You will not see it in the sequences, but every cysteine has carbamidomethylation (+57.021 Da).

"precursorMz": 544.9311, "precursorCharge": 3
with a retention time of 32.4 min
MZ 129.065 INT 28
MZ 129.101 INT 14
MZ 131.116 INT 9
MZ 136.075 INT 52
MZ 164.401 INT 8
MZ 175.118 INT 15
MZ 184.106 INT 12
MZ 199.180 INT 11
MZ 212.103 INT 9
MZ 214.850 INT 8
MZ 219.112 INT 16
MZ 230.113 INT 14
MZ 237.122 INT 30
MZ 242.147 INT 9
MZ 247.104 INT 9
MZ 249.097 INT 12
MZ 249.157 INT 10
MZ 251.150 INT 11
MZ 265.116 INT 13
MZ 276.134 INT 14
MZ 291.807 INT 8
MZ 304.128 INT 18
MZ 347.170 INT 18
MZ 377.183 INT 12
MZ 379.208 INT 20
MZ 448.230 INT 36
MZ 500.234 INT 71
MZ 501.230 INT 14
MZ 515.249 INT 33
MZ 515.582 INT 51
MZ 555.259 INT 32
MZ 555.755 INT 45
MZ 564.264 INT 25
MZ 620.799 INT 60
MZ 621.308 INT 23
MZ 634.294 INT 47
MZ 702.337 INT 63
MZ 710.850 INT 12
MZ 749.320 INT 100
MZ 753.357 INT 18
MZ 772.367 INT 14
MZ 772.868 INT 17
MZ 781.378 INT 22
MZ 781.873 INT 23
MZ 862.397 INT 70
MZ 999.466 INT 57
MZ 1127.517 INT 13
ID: AGTYLQHLDADCLR (confident, 99%)
Error: -0.7 ppm | Intensity explained: 76% | Measured neutral mass: 1631.771 Da | Stretches of unproven order: A10-D11, C12-L13
Assignments: 129.065 b2+, 136.075 imm(Y), 175.118 y1+, 212.103 b3-H2O+, 230.113 b3+, 237.122 internal TY-CO, 242.147 internal LQ, 247.104 internal TY-H2O, 251.150 internal HL, 265.116 internal TY, 377.183 b7-H2O++, 379.208 internal LQH, 448.230 y3+, 500.234 y8++, 555.259 y9-H2O++, 555.755 y9-NH3++, 564.264 y9++, 620.799 y10++, 634.294 y5+, 702.337 y11++, 749.320 y6+, 753.357 b7-H2O+, 772.367 y13-H2O++, 772.868 y13-NH3++, 781.378 y13++, 781.873 y13++ M+1, 862.397 y7+, 999.466 y8+, 1127.517 y9+

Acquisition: Enzyme: trypsin. Instrument = Orbitrap Exploris 480; fragmentation = HCD.